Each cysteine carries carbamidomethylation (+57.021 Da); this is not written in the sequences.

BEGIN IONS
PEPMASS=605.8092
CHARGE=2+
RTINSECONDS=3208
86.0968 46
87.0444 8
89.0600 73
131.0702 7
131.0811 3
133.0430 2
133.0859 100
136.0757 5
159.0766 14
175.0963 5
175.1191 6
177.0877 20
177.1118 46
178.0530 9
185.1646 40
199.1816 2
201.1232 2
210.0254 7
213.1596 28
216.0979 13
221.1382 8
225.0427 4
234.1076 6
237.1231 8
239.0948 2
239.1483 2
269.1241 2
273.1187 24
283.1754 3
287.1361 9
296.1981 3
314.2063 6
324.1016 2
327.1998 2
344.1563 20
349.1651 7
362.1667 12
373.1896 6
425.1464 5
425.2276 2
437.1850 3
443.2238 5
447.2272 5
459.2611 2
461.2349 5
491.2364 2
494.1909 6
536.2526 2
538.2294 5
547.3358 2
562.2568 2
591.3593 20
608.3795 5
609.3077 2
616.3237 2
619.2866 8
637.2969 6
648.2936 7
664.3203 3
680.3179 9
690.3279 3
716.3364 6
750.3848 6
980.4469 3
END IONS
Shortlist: {"IVTYCLVAGGTG": 0.99}
Modifications: only the fixed ones
Error: -2.1 ppm
Source protein: C-phycocyanin alpha subunit (cpcA, Q54715)
Protein positions: 94-105
Species: Synechocystis sp.
Measured neutral mass: 1209.604 Da
Specificity: one end was not made by the enzyme
Peak identities: 177.0877 -> y2 | 234.1076 -> y3 | 362.1667 -> y5 | 461.2349 -> y6 | 213.1596 -> b2 | 314.2063 -> b3 | 637.2969 -> b5 | 750.3848 -> b6 | 159.0766 -> y2-H2O | 216.0979 -> y3-H2O | 273.1187 -> y4-H2O | 344.1563 -> y5-H2O | 443.2238 -> y6-H2O | 716.3364 -> y8-H2O | 980.4469 -> y10-H2O | 296.1981 -> b3-H2O | 459.2611 -> b4-H2O | 619.2866 -> b5-H2O | 185.1646 -> a2 | 609.3077 -> a5 | 201.1232 -> internal-VT | 287.1361 -> internal-AGGT | 324.1016 -> internal-YC | 373.1896 -> internal-CLV | 425.1464 -> internal-TYC | 437.1850 -> internal-YCL | 536.2526 -> internal-YCLV | 538.2294 -> internal-TYCL | 86.0968 -> L/I immonium | 133.0430 -> C(cam) immonium | 136.0757 -> Y immonium

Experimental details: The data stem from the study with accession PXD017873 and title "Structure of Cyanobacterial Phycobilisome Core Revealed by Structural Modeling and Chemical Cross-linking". Sample: Synechocystis sp. PCC 6803 substr. GT-S. Conditions of this sample: treatment: BS3 chemical cross-linking. Enzymatic digestion was performed using trypsin. Instrument used: Q Exactive HF.